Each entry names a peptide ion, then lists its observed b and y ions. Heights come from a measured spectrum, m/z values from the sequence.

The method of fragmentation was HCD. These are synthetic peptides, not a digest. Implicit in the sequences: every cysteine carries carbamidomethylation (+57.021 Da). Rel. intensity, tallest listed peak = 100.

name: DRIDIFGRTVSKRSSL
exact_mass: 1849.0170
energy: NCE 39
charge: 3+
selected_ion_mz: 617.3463
ms2:
- [132.102, 100, "y1+"]
- [219.134, 16, "y2+"]
- [272.135, 22, "b2+"]
- [339.201, 24, "y6++"]
- [385.219, 25, "b3+"]
- [487.264, 27, "b8++"]
- [500.246, 88, "b4+"]
- [613.330, 36, "b5+"]
- [619.354, 54, "y11++"]
- [675.896, 55, "y12++"]
- [677.394, 50, "y6+"]
- [694.886, 22, "b12++"]
- [733.410, 55, "y13++"]
- [760.399, 16, "b6+"]
- [776.462, 23, "y7+"]
- [789.952, 16, "y14++"]
- [817.420, 15, "b7+"]
- [877.510, 51, "y8+"]

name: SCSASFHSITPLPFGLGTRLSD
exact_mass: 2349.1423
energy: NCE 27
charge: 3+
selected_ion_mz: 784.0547
ms2:
- [248.070, 7, "b2+"]
- [531.783, 100, "y10++"]
- [539.735, 2, "b10++"]
- [588.261, 22, "b11++"]
- [591.310, 7, "y5+"]
- [636.851, 11, "y12++"]
- [644.803, 15, "b12++"]
- [648.331, 28, "y6+"]
- [687.375, 9, "y13++"]
- [693.330, 12, "b13++"]
- [761.415, 10, "y7+"]
- [795.375, 4, "b15++"]
- [818.437, 45, "y8+"]
- [965.505, 20, "y9+"]
- [977.415, 12, "b9+"]
- [1052.047, 12, "y20++"]
- [1062.558, 81, "y10+"]
- [1065.544, 13, "b20++"]
- [1078.462, 22, "b10+"]
- [1288.599, 40, "b12+"]

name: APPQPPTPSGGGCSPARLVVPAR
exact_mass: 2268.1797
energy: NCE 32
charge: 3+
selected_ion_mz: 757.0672
ms2:
- [169.097, 17, "b2+"]
- [175.119, 5, "y1+"]
- [266.150, 7, "b3+"]
- [343.209, 2, "y3+"]
- [394.208, 16, "b4+"]
- [491.261, 2, "b5+"]
- [541.346, 1, "y5+"]
- [689.362, 1, "b7+"]
- [698.878, 2, "y14++"]
- [742.394, 2, "y15++"]
- [790.920, 14, "y16++"]
- [841.444, 3, "y17++"]
- [889.970, 22, "y18++"]
- [930.468, 9, "b10+"]
- [938.497, 100, "y19++"]
- [1002.526, 6, "y20++"]
- [1012.523, 1, "b21++"]
- [1051.052, 47, "y21++"]

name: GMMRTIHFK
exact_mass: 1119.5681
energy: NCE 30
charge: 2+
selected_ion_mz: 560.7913
ms2:
- [147.113, 35, "y1+"]
- [189.069, 3, "b2+"]
- [294.181, 69, "y2+"]
- [414.204, 100, "b7++"]
- [431.240, 14, "y3+"]
- [476.211, 4, "b4+"]
- [487.739, 30, "b8++"]
- [532.281, 2, "y8++"]
- [577.258, 7, "b5+"]
- [645.372, 2, "y5+"]
- [690.343, 41, "b6+"]
- [827.401, 95, "b7+"]
- [932.513, 2, "y7+"]
- [974.470, 21, "b8+"]

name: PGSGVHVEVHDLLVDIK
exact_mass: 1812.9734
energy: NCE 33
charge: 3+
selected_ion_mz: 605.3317
ms2:
- [147.113, 56, "y1+"]
- [155.081, 20, "b2+"]
- [242.114, 8, "b3+"]
- [260.197, 98, "y2+"]
- [268.135, 12, "b6++"]
- [299.135, 10, "b4+"]
- [317.669, 5, "b7++"]
- [375.224, 14, "y3+"]
- [382.190, 15, "b8++"]
- [398.203, 12, "b5+"]
- [431.725, 3, "b9++"]
- [474.292, 10, "y4+"]
- [476.777, 10, "y8++"]
- [500.254, 10, "b10++"]
- [526.311, 4, "y9++"]
- [535.262, 20, "b6+"]
- [557.767, 100, "b11++"]
- [587.376, 6, "y5+"]
- [614.309, 59, "b12++"]
- [634.331, 8, "b7+"]
- [640.366, 6, "y11++"]
- [670.852, 25, "b13++"]
- [700.460, 11, "y6+"]
- [708.896, 15, "y12++"]
- [720.386, 8, "b14++"]
- [758.430, 3, "y13++"]
- [763.373, 16, "b8+"]
- [777.899, 32, "b15++"]
- [786.941, 1, "y14++"]
- [815.487, 18, "y7+"]
- [830.457, 10, "y15++"]
- [834.441, 4, "b16++"]
- [858.968, 18, "y16++"]
- [862.442, 16, "b9+"]
- [952.546, 10, "y8+"]
- [999.501, 3, "b10+"]
- [1051.615, 4, "y9+"]
- [1114.528, 3, "b11+"]
- [1180.657, 9, "y10+"]
- [1227.612, 2, "b12+"]
- [1279.726, 4, "y11+"]

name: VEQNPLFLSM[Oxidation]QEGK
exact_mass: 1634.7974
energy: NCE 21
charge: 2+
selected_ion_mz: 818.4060
ms2:
- [147.113, 3, "y1+"]
- [204.134, 15, "y2+"]
- [229.118, 13, "b2+"]
- [333.177, 7, "y3+"]
- [357.177, 30, "b3+"]
- [461.235, 7, "y4+"]
- [471.220, 54, "b4+"]
- [568.273, 5, "b5+"]
- [583.300, 13, "y10++"]
- [608.271, 12, "y5+"]
- [640.321, 9, "y11++"]
- [681.357, 16, "b6+"]
- [695.303, 63, "y6+"]
- [704.350, 53, "y12++"]
- [768.872, 7, "y13++"]
- [808.387, 53, "y7+"]
- [828.425, 19, "b7+"]
- [941.509, 24, "b8+"]
- [955.455, 42, "y8+"]
- [1028.541, 4, "b9+"]
- [1068.539, 8, "y9+"]
- [1165.592, 100, "y10+"]
- [1175.577, 2, "b10+"]
- [1279.635, 29, "y11+"]
- [1303.635, 2, "b11+"]
- [1407.694, 5, "y12+"]
- [1432.678, 6, "b12+"]
- [1489.699, 2, "b13+"]

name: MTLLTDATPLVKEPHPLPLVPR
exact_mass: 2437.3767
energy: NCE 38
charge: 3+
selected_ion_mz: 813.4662
ms2:
- [175.119, 22, "y1+"]
- [186.124, 5, "y3++"]
- [233.095, 38, "b2+"]
- [272.172, 22, "y2+"]
- [346.180, 22, "b3+"]
- [581.377, 32, "y5+"]
- [641.885, 9, "y11++"]
- [691.419, 6, "y12++"]
- [791.514, 66, "y7+"]
- [796.488, 31, "y14++"]
- [928.573, 9, "y8+"]
- [990.568, 8, "y18++"]
- [1025.625, 100, "y9+"]
- [1047.109, 5, "y19++"]
- [1154.668, 27, "y10+"]
- [1282.763, 30, "y11+"]
- [1381.831, 12, "y12+"]
- [1591.968, 12, "y14+"]

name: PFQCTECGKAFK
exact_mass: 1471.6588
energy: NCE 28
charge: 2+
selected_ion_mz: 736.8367
ms2:
- [147.113, 24, "y1+"]
- [245.128, 56, "b2+"]
- [294.181, 47, "y2+"]
- [365.218, 36, "y3+"]
- [373.187, 46, "b3+"]
- [533.218, 15, "b4+"]
- [590.250, 28, "b10++"]
- [614.776, 65, "y10++"]
- [663.784, 18, "b11++"]
- [688.310, 100, "y11++"]
- [710.365, 34, "y6+"]
- [763.308, 12, "b6+"]
- [839.408, 22, "y7+"]
- [940.456, 35, "y8+"]
- [1100.486, 93, "y9+"]
- [1108.455, 14, "b9+"]
- [1179.492, 33, "b10+"]
- [1228.545, 94, "y10+"]
- [1326.561, 14, "b11+"]
- [1375.613, 23, "y11+"]

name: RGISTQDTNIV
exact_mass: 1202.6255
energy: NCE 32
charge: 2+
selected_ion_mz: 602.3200
ms2:
- [118.086, 4, "y1+"]
- [214.130, 1, "b2+"]
- [231.170, 14, "y2+"]
- [258.150, 1, "b5++"]
- [322.180, 3, "b6++"]
- [327.214, 11, "b3+"]
- [345.213, 1, "y3+"]
- [379.693, 7, "b7++"]
- [414.246, 9, "b4+"]
- [430.217, 13, "b8++"]
- [446.261, 1, "y4+"]
- [487.239, 6, "b9++"]
- [515.294, 12, "b5+"]
- [543.781, 30, "b10++"]
- [643.352, 23, "b6+"]
- [758.379, 28, "b7+"]
- [859.427, 17, "b8+"]
- [973.470, 100, "b9+"]
- [1086.554, 5, "b10+"]

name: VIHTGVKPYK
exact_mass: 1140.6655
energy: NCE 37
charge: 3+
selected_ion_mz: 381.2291
ms2:
- [147.113, 56, "y1+"]
- [204.118, 7, "y3++"]
- [213.160, 4, "b2+"]
- [310.176, 48, "y2+"]
- [350.219, 12, "b3+"]
- [407.229, 100, "y3+"]
- [465.264, 7, "y8++"]
- [508.288, 6, "b5+"]
- [535.324, 12, "y4+"]
- [691.414, 11, "y6+"]
- [792.461, 15, "y7+"]

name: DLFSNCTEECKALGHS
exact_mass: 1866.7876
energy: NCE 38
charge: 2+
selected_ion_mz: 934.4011
ms2:
- [106.050, 3, "y1+"]
- [229.118, 100, "b2+"]
- [243.109, 53, "y2+"]
- [300.130, 45, "y3+"]
- [376.187, 28, "b3+"]
- [413.214, 30, "y4+"]
- [463.219, 8, "b4+"]
- [484.251, 32, "y5+"]
- [612.346, 17, "y6+"]
- [646.274, 9, "y11++"]
- [772.377, 20, "y7+"]
- [901.420, 16, "y8+"]
- [1030.462, 12, "y9+"]
- [1131.510, 13, "y10+"]

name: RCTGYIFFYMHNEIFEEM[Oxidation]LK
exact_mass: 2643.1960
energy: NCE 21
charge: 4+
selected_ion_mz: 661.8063
ms2:
- [147.113, 14, "y1+"]
- [319.639, 10, "b5++"]
- [376.181, 10, "b6++"]
- [406.697, 14, "y6++"]
- [449.716, 16, "b7++"]
- [475.208, 23, "b4+"]
- [523.250, 19, "b8++"]
- [536.275, 12, "y4+"]
- [631.957, 21, "y14+++"]
- [638.271, 100, "b5+"]
- [665.317, 25, "y5+"]
- [718.831, 17, "y11++"]
- [751.356, 86, "b6+"]
- [800.363, 44, "y12++"]
- [812.386, 52, "y6+"]
- [860.374, 39, "b13++"]
- [873.897, 89, "y13++"]
- [898.424, 36, "b7+"]
- [916.916, 19, "b14++"]
- [947.431, 65, "y14++"]